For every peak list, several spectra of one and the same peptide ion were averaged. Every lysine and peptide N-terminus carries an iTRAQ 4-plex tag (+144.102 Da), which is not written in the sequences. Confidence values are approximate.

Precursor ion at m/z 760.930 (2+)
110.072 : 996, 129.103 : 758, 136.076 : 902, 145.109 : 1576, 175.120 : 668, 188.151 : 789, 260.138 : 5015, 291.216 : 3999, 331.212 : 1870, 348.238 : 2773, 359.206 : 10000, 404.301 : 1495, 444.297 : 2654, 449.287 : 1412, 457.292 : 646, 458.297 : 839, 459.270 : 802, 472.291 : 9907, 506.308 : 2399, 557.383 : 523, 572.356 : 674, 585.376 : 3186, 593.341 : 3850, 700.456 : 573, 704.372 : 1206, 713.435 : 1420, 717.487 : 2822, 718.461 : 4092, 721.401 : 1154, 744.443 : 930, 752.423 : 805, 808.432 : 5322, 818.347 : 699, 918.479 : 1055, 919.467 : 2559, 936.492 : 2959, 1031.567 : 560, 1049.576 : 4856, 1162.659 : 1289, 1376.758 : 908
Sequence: DVILQSQSGTGK
ID confidence: 0.99
Not ruled out: n/a
Modifications: only the fixed ones | Theoretical neutral mass: 1519.8450 Da | Stretches of unproven order: none
Identified fragments:
145.109	cleaved tag
260.138	b1
291.216	y1
331.212	a2
348.238	y2
359.206	b2
444.297	a3
449.287	y3
472.291	b3
506.308	y4
557.383	a4
585.376	b4
593.341	y5
704.372	y6-NH3
713.435	b5
721.401	y6
752.423	precursor-NH3 2+
808.432	y7
918.479	y8-H2O
919.467	y8-NH3
936.492	y8
1031.567	y9-H2O
1049.576	y9
1162.659	y10

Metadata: Sampled organism(s): Plasmodium falciparum. Spectra were acquired by HCD fragmentation.